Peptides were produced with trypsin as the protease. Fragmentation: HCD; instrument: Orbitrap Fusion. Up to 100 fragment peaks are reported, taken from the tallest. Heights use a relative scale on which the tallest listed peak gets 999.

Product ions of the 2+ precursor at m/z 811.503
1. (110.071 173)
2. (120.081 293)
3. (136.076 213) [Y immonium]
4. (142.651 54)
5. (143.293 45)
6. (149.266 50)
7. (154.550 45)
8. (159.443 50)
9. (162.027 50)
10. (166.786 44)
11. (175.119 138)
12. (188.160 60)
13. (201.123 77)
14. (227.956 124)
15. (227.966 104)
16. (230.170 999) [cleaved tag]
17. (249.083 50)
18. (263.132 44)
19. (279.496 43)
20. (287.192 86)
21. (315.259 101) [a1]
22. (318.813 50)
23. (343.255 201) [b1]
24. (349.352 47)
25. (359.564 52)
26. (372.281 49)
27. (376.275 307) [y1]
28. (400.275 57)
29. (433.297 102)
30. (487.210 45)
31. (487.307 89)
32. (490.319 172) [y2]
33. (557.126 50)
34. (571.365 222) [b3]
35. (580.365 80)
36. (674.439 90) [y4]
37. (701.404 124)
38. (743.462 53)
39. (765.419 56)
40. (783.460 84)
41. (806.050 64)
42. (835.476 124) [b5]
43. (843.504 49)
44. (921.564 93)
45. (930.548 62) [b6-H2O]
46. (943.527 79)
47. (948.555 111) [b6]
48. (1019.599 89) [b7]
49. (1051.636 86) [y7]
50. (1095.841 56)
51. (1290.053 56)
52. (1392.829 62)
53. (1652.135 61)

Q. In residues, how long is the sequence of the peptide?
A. It has 10 residues.

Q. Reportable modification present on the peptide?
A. Yes, specifically a TMT 6/10/11-plex tag on the N-terminus and a TMT 6/10/11-plex tag on K10.

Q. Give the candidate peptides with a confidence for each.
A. {"(+229.16)-LLDYTLAINK(+229.16)": 0.99}

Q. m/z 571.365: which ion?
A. The peak at m/z 571.365 comes from b3, that is, the first 3 residues (LLD), charge 1+.

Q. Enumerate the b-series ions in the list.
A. b1, b3, b5, b6 and b7.

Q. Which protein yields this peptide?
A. FI01414p (Mtr3, Q9VW53), residues 253 to 262.